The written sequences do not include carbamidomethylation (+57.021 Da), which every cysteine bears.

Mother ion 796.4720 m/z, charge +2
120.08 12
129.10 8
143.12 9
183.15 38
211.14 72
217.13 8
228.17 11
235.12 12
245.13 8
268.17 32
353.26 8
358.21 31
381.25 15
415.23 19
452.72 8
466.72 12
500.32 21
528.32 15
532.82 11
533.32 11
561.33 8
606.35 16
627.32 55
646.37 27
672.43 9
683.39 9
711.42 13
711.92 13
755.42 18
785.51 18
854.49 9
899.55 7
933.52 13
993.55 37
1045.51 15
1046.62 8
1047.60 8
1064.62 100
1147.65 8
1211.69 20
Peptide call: GLPLFPLVKPHINF 0.99
Formula: C80H122N18O16; Share of listed intensity explained: 73%; Organism: Homo sapiens; Observed mass: 1590.929 Da; Residues the ladder does not order: G1-L2, P6-L7, P10-F14
Fragment matches:
imm. F	120.08
a2	143.12
LP-CO internal	183.15
LP internal	211.14
FP-CO internal	217.13
VK internal	228.17
PH internal	235.12
FP internal	245.13
b3	268.17
a4	353.26
PLF internal	358.21
b4	381.25
a5	500.32
b5	528.32
y9++	532.82
y9++ 13C	533.32
y10++	606.35
y5	627.32
y12++	711.42
y12++ 13C	711.92
y6	755.42
y7	854.49
y9-NH3	1047.60
y9	1064.62
y10	1211.69

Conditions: Species sampled: Homo sapiens. Sample conditions: run type: fraction series; strain: Hep3B; material: cells; health: hepatocellular carcinoma; method: Q Exactive, data-dependent LC-MS/MS; fraction: fraction 22. Fragmentation used: HCD.